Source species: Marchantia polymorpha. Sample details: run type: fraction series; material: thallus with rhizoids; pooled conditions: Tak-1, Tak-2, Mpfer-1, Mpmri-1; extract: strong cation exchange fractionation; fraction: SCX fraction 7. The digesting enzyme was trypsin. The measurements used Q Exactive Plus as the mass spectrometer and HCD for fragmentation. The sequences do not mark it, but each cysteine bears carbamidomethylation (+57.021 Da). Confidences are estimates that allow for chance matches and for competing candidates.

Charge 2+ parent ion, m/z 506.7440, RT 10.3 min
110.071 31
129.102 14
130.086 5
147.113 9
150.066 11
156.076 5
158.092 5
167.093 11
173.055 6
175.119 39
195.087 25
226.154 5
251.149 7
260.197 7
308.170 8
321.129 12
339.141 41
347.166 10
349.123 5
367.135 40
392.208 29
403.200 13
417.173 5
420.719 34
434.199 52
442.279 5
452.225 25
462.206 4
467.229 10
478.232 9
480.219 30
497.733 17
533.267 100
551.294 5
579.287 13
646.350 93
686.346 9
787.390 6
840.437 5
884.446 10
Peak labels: 175.119: y1 | 347.166: y3 | 434.199: y4 | 533.267: y5 | 646.350: y6 | 392.208: y7++ | 840.437: y8 | 420.719: y8++ | 478.232: y9++ | 173.055: b2 | 367.135: b4 | 480.219: b5 | 579.287: b6 | 158.092: y1-NH3 | 417.173: y4-NH3 | 349.123: b4-H2O | 462.206: b5-H2O | 339.141: a4 | 452.225: a5 | 551.294: a6 | 497.733: prec-H2O++ | 167.093: internal GH-CO | 195.087: internal GH | 251.149: internal HL | 308.170: internal GHL | 110.071: immonium H
Top candidate: GDGHLVSGDR
Estimated confidence: confident, 99%
Formula: C40H65N15O16 | Monoisotopic mass: 1011.4734 Da | Error: +0.1 ppm | Intensity explained: 84% | Cleavages seen: 8 of 9 | Precursor neutral mass: 1011.473 Da | Order not fixed by the main ion series: G8-D9